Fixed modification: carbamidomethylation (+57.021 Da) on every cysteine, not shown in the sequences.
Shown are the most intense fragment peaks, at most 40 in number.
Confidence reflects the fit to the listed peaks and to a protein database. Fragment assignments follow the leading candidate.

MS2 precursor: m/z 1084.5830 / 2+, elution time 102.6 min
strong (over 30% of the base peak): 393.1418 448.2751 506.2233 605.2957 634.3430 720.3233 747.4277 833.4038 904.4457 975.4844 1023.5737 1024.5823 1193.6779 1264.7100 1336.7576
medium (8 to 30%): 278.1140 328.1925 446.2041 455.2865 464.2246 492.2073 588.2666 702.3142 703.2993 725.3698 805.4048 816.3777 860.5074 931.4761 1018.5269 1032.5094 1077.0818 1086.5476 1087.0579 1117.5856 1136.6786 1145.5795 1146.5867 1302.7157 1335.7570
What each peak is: 448.28 -> y_4; 634.34 -> y_6; 747.43 -> y_7; 860.51 -> y_8; 1023.57 -> y_9; 1136.68 -> y_10; 1193.68 -> y_11; 1264.71 -> y_12; 1335.76 -> y_13; 278.11 -> b_2; 393.14 -> b_3; 506.22 -> b_4; 605.30 -> b_5; 720.32 -> b_6; 833.40 -> b_7; 904.45 -> b_8; 975.48 -> b_9; 1032.51 -> b_10; 1145.58 -> b_11; 588.27 -> b_5-NH3; 702.31 -> b_6-H2O; 703.30 -> b_6-NH3; 816.38 -> b_7-NH3; 1117.59 -> a_11; 1024.58 -> y_9 M+1; 1146.59 -> b_11 M+1; 1336.76 -> y_13 M+1
Sequence: NYDIVDIAAGIYLLGESLTK
ID confidence: firm
Modified residues: none
Precursor mass error: +4.7 ppm
Intensity explained: 85%
Bonds covered: 14 of 19
Measured neutral mass: 2167.151 Da
Order not fixed by the main ion series: N1-Y2, G15-E16, S17-K20

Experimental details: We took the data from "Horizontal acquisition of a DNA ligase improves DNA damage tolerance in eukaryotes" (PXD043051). This one is from Adineta vaga. The sample: material: whole animal soluble protein extract. Protease: trypsin. Mass spectrometer used: timsTOF Pro.